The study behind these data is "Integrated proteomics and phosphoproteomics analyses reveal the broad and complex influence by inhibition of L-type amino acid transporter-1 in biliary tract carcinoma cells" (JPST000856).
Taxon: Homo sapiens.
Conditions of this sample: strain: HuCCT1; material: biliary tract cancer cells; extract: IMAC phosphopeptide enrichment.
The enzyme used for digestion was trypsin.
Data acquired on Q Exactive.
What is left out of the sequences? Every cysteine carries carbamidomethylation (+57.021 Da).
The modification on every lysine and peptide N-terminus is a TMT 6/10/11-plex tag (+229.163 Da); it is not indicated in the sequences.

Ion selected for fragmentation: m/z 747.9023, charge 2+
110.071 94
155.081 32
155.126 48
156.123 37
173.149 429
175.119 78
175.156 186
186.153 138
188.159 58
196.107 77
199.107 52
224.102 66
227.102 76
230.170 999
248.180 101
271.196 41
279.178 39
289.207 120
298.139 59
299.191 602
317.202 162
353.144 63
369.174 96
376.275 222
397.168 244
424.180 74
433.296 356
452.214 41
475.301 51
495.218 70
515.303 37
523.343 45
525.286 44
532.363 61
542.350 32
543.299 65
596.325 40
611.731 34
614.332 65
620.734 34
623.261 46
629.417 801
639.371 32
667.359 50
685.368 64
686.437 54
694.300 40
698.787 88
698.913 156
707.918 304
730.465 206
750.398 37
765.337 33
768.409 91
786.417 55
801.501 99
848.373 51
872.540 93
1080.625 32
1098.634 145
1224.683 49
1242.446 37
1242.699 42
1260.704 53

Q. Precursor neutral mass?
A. Neutral mass = 2 × (m/z − 1.00728) = 1493.790 Da.

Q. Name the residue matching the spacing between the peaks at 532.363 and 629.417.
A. They sit 97.054 apart, and that matches proline (P) (residue mass 97.053).

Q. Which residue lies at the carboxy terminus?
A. Lysine, written K.

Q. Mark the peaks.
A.
  376.275 y1
  433.296 y2
  532.363 y3
  629.417 y4
  730.465 y5
  801.501 y6
  872.540 y7
  1098.634 y9
  397.168 b1
  623.261 b3
  694.300 b4
  765.337 b5
  1080.625 y9-H2O
  525.286 b3-H3PO4
  596.325 b4-H3PO4
  667.359 b5-H3PO4
  768.409 b6-H3PO4
  848.373 b6-H2O
  369.174 a1
  698.913 precursor-H3PO4++
  298.139 internal PEA
  230.170 cleaved tag

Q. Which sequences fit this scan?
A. S(+79.97)PEAATPVGK
Probability correct: 0.99